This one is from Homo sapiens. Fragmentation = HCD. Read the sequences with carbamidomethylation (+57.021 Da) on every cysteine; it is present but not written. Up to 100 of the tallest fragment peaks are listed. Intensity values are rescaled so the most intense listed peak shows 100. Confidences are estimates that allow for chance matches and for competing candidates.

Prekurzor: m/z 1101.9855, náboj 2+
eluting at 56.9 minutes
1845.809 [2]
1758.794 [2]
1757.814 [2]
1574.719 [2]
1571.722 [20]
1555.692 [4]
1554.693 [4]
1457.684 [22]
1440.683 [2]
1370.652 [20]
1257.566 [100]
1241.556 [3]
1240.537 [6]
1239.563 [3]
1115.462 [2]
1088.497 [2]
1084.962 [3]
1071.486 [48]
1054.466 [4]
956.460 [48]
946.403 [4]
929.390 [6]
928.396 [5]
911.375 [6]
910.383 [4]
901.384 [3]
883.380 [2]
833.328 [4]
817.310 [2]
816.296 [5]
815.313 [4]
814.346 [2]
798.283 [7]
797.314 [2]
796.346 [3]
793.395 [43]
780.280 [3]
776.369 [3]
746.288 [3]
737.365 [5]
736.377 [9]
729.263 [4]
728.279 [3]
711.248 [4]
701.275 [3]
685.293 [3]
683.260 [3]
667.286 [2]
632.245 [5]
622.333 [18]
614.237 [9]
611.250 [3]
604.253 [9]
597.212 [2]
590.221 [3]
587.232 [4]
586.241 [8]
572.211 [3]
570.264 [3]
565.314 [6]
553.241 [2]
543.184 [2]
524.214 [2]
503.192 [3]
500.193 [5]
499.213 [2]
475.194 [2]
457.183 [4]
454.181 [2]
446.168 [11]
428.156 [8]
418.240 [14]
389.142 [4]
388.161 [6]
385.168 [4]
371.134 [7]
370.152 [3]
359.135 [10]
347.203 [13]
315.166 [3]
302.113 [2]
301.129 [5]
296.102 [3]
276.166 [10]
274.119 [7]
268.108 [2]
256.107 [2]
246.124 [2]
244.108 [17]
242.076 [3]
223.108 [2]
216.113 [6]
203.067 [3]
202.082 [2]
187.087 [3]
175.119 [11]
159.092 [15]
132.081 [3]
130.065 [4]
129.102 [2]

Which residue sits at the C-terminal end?
Arginine, R.

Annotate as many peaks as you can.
[(175.119, "y1"), (276.166, "y2"), (347.203, "y3"), (418.240, "y4"), (565.314, "y5"), (622.333, "y6"), (736.377, "y7"), (793.395, "y8"), (956.460, "y9"), (1071.486, "y10"), (1257.566, "y11"), (1370.652, "y12"), (1457.684, "y13"), (1571.722, "y14"), (1757.814, "y15"), (244.108, "b2"), (359.135, "b3"), (446.168, "b4"), (632.245, "b5"), (746.288, "b6"), (833.328, "b7"), (946.403, "b8"), (776.369, "y8-17"), (1054.466, "y10-17"), (1239.563, "y11-18"), (1240.537, "y11-17"), (1554.693, "y14-17"), (428.156, "b4-18"), (614.237, "b5-18"), (728.279, "b6-18"), (729.263, "b6-17"), (815.313, "b7-18"), (816.296, "b7-17"), (928.396, "b8-18"), (929.390, "b8-17"), (1115.462, "b9-17"), (216.113, "a2"), (604.253, "a5"), (202.082, "int NS"), (203.067, "int DS"), (246.124, "int SW-28"), (256.107, "int SW-18"), (274.119, "int SW"), (301.129, "int WN"), (302.113, "int WD"), (315.166, "int NSI"), (370.152, "int SWN-18"), (388.161, "int SWN"), (475.194, "int SWNS"), (503.192, "int DSWN"), (159.092, "W immonium"), (1555.692, "y14-17 13C")]

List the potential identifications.
GWDSWNSIWDYGNGFAATR 0.99

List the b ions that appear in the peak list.
b2, b3, b4, b5, b6, b7 and b8.

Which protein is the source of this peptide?
Gastrokine-1 (GKN1, Q9NS71), residues 56 to 74.

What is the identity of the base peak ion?
At m/z 1257.566 the ion is y11, which denotes the last 11 residues (WDYGNGFAATR), charge 1+.